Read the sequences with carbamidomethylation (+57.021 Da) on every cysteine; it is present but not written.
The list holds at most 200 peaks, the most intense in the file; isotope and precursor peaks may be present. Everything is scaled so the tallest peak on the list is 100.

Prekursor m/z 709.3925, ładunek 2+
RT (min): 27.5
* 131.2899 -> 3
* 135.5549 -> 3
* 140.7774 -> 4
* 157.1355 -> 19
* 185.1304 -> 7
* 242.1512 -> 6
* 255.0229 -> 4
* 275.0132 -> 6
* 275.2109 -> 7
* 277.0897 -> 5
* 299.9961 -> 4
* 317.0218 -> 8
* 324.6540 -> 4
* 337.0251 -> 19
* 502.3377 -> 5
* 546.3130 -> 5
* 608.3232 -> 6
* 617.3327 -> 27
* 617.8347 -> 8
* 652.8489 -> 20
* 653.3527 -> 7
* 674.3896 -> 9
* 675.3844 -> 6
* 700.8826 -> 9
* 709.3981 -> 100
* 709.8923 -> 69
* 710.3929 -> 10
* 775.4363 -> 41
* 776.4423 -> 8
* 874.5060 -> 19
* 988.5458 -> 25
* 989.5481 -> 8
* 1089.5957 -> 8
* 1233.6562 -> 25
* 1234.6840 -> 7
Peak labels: 275.2109: y2, 502.3377: y4, 674.3896: y6, 775.4363: y7, 874.5060: y8, 988.5458: y9, 1089.5957: y10, 1233.6562: y12, 617.3327: y12++, 652.8489: y13++, 185.1304: b2, 242.1512: b3, 608.3232: y12-H2O++, 157.1355: a2, 700.8826: precursor-NH3++, 617.8347: y12++ 13C, 653.3527: y13++ 13C, 776.4423: y7 13C, 989.5481: y9 13C
Proposed peptides: {"IAGSTNVTGDQVKK": "99%"}
Modifications: none; Theoretical neutral mass: 1416.7573 Da; Matched intensity: 51%; Taxon: Homo sapiens; Observed mass: 1416.770 Da; Residues the ladder does not order: G9-D10, Q11-V12

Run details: Organism(s): Homo sapiens. MS/MS fragmentation: HCD.